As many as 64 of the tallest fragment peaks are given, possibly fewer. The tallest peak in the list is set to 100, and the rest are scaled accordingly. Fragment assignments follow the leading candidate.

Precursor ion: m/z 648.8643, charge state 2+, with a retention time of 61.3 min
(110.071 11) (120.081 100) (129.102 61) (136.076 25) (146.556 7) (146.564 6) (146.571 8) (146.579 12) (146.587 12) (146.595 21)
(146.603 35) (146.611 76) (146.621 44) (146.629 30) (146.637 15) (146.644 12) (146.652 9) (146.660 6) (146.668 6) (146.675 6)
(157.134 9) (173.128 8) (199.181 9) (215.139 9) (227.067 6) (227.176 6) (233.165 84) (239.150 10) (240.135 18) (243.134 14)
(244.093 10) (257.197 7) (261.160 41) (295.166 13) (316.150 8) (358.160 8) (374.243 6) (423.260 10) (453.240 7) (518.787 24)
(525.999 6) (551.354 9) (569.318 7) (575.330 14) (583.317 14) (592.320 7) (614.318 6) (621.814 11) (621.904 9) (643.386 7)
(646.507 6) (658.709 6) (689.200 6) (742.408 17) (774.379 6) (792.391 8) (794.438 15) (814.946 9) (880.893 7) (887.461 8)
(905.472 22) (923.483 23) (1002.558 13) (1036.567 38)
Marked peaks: 295.17 (y2 +YL) | 423.26 (y3 +K) | 551.35 (y4 +K) | 794.44 (y6 +DQ) | 923.48 (y7 +E) | 1036.57 (y8 +L) | 518.79 (y8^2) | 575.33 (y9^2 +L) | 261.16 (b2 +FL) | 374.24 (b3 +L) | 1002.56 (b8) | 583.32 (b9^2 +Y) | 905.47 (y7-H2O) | 453.24 (y7-H2O^2) | 233.17 (a2) | 199.18 (int LL-CO) | 215.14 (int LE-CO) | 227.18 (int LL) | 243.13 (int LE) | 244.09 (int DQ) | 257.20 (int KK) | 358.16 (int LED) | 120.08 (Imm-F) | 136.08 (Imm-Y)
Best candidate: FLLEDQKKYL [99%]
PTMs: none
Formula: C62H97N13O17
Mass error: +1.2 ppm
Matched intensity: 48%
Protein: Phosphatidylinositol-3,5-bisphosphate 3-phosphatase MTMR6 (MTMR6, Q9Y217)
Residues: 460-469
Organism: Homo sapiens
Order not fixed by the main ion series: D5-Q6

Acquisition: Sample from Homo sapiens. Sample details: run type: fraction series; strain: SK-N-MC expressing HLA-A*02:01; material: cells; health: Ewing sarcoma; treatment: interferon gamma; dose: 100 IU/mL; time: 24 h; extract: HLA class I peptides (bb7.2 immunoprecipitation); fraction: 3. Measurement was carried out with no protease digestion. Instrument and fragmentation method: Orbitrap Fusion, HCD.